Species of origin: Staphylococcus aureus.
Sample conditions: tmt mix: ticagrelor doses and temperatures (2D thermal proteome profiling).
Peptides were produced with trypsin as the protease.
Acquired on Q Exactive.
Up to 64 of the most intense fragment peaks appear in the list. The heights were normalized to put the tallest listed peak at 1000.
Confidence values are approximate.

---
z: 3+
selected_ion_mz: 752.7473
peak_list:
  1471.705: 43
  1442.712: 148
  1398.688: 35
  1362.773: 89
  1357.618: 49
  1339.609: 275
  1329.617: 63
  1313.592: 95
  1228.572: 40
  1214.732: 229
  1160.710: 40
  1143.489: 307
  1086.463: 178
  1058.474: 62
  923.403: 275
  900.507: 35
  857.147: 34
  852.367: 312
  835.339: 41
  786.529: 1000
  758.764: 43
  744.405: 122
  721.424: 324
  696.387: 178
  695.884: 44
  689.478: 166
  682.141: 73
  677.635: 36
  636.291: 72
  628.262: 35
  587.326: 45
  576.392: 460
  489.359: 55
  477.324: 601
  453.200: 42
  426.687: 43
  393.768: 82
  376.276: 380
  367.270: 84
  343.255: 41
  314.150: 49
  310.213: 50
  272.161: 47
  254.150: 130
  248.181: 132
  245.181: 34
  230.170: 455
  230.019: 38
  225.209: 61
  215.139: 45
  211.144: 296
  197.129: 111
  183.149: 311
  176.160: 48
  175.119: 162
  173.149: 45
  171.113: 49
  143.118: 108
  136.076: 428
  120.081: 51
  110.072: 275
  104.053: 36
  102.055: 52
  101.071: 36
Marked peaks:
376.276,y1
477.324,y2
576.392,y3
689.478,y4
786.529,y5
393.768,y5²⁺
636.291,b5
852.367,b7
426.687,b7²⁺
923.403,b8
1086.463,b9
1143.489,b10
1357.618,b12
835.339,b7-NH3
453.200,b8-H2O²⁺
1339.609,b12-H2O
1058.474,a9
1329.617,a12
143.118,int(GL-CO)
171.113,int(GL)
183.149,int(IP-CO)
197.129,int(LT-H2O)
211.144,int(IP)
215.139,int(LT)
254.150,int(GLT-H2O)
272.161,int(GLT)
310.213,int(PLV)
101.071,Imm-Q
104.053,Imm-M
136.076,Imm-Y
230.170,cleaved tag
First choice: RMYGQTDAYGLTIPLVTK(+229.16), probability 99%
Formula: C99[13C]4H167N24[15N]O29S
Calculated monoisotopic mass: 2255.2187 Da
Error: +0.6 ppm
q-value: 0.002
Protein's organism: Staphylococcus aureus
Measured neutral mass: 2255.220 Da
Order not fixed by the main ion series: R1-Q5, T6-D7, L11-T12